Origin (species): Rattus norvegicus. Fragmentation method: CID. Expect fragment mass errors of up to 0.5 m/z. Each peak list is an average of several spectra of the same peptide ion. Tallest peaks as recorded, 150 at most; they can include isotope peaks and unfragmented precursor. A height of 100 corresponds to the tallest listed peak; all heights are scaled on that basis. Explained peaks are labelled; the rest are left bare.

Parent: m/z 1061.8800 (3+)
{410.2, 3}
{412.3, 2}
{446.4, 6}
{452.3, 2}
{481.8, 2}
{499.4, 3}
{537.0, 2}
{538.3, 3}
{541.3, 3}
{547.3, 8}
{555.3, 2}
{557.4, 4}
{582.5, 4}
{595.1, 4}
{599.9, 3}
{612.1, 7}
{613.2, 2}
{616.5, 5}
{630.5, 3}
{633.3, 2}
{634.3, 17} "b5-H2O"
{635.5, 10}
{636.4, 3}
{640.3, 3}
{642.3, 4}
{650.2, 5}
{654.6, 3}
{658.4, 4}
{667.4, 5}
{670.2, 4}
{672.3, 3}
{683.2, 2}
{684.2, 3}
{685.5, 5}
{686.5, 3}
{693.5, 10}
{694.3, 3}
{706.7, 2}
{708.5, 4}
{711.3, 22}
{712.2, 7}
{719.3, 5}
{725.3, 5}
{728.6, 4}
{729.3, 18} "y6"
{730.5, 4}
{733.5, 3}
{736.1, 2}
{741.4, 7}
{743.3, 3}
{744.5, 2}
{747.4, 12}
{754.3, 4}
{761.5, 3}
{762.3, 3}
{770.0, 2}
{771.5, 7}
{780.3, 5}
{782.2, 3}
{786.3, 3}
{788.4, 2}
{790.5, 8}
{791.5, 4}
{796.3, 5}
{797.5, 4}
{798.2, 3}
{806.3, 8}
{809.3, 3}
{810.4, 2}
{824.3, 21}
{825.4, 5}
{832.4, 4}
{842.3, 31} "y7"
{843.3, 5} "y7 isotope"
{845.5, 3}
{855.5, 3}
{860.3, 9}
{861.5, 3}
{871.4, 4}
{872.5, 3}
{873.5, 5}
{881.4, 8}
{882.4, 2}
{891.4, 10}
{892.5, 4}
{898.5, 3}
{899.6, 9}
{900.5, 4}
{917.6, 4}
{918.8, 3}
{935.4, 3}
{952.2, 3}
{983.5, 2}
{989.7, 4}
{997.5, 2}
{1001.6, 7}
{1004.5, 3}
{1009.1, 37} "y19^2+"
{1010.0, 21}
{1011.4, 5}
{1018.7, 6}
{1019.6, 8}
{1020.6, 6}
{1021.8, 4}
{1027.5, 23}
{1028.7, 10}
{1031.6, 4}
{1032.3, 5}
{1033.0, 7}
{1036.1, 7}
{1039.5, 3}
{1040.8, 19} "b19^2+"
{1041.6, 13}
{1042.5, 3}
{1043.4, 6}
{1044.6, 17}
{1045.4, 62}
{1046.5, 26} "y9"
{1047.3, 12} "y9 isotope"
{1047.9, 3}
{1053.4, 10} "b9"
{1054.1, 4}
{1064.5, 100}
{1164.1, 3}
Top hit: VHTQWSANELQVVVATVAFGM[Oxidation]GIDKPDVR
Match confidence: 0.90
PTMs: oxidation on M21 | Formula: C141H223N39O43S | Theoretical neutral mass: 3182.6183 Da | Backbone bonds with an ion: 6 of 28 | Residues whose order the peaks leave open: V1-E9, Q11-F19, M21-G22, D24-R29